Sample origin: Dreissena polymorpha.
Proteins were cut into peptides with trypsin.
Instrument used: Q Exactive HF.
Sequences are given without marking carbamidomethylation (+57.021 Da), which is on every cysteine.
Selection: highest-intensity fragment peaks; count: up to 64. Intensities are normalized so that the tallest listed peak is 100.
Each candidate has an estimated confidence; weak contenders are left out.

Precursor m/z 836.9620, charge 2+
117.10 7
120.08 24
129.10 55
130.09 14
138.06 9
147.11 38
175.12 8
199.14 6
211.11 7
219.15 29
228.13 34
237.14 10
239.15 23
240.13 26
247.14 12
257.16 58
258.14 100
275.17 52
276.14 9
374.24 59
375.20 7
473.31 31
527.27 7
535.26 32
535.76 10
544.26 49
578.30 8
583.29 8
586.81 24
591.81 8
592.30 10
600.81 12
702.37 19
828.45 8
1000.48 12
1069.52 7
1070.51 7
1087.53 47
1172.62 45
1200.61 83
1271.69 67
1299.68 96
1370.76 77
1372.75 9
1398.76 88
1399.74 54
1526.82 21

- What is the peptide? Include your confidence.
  {"VFQGNRPSNSIVVQK": 0.99}

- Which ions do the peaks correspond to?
  147.11 (y1), 275.17 (y2), 374.24 (y3), 473.31 (y4), 247.14 (b2), 375.20 (b3), 702.37 (b6), 1000.48 (b9), 1087.53 (b10), 544.26 (b10++), 1200.61 (b11), 600.81 (b11++), 1299.68 (b12), 1398.76 (b13), 1526.82 (b14), 129.10 (y1-H2O), 130.09 (y1-NH3), 257.16 (y2-H2O), 258.14 (y2-NH3), 1069.52 (b10-H2O), 1070.51 (b10-NH3), 535.26 (b10-H2O++), 535.76 (b10-NH3++), 591.81 (b11-H2O++), 592.30 (b11-NH3++), 219.15 (a2), 1172.62 (a11), 1271.69 (a12), 828.45 (precursor-NH3++), 199.14 (VV internal), 228.13 (VQ internal), 276.14 (FQ internal), 120.08 (immonium F)

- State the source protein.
  Glucose-6-phosphate isomerase (DPMN_173383, A0A9D4E2K9), residues 472 to 486.

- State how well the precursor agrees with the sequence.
  Calc. m/z 836.9601, error +2.3 ppm.

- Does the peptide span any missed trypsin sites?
  No missed cleavages.

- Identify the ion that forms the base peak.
  At m/z 258.14 the ion is y2-NH3, which denotes the last 2 residues (QK), charge 1+ after loss of ammonia.